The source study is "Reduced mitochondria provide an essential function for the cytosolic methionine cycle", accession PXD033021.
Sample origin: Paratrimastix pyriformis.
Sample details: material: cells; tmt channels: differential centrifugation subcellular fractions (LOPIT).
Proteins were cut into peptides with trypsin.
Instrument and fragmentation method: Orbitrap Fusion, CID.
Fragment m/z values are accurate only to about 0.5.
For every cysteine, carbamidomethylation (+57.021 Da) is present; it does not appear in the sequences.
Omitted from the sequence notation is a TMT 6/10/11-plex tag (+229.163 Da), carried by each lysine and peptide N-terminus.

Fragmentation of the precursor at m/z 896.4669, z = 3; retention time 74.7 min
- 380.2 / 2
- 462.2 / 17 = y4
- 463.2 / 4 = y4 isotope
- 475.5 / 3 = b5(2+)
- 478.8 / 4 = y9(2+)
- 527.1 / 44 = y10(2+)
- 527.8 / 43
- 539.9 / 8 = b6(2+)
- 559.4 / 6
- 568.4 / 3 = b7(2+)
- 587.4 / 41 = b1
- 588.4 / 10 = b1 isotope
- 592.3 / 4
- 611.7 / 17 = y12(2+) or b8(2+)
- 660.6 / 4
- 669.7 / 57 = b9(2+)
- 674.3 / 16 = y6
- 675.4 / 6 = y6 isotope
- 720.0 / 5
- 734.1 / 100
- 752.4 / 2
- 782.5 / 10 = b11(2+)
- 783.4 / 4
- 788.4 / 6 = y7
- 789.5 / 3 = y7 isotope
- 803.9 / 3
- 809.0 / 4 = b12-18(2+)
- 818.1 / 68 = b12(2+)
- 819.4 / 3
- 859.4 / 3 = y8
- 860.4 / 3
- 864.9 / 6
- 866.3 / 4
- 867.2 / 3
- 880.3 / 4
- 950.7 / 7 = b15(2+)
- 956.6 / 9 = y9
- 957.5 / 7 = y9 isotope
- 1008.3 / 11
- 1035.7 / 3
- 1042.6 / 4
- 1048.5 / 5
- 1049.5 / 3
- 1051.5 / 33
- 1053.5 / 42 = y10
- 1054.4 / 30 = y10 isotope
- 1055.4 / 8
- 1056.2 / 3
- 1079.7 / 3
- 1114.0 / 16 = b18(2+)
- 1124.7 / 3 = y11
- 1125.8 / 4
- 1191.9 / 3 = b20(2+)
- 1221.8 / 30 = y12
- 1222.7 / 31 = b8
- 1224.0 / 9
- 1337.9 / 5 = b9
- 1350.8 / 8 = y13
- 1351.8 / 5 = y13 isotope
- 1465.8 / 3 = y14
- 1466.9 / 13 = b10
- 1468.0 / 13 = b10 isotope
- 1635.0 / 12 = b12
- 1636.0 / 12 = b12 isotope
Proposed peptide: KPPPAEGSDEPAPPANPDGVMR
Estimated confidence: 99%
Mods: only the fixed ones | Monoisotopic mass: 2686.3790 Da | Matched intensity: 67% | Bond coverage: 15 of 21 | Protein: Radial spoke head protein 4 A (PAPYR_10039, A0ABQ8U6T1) | Precursor neutral mass: 2686.379 Da | Order taken from the database: P2-A5, P17-D18, G19-V20, M21-R22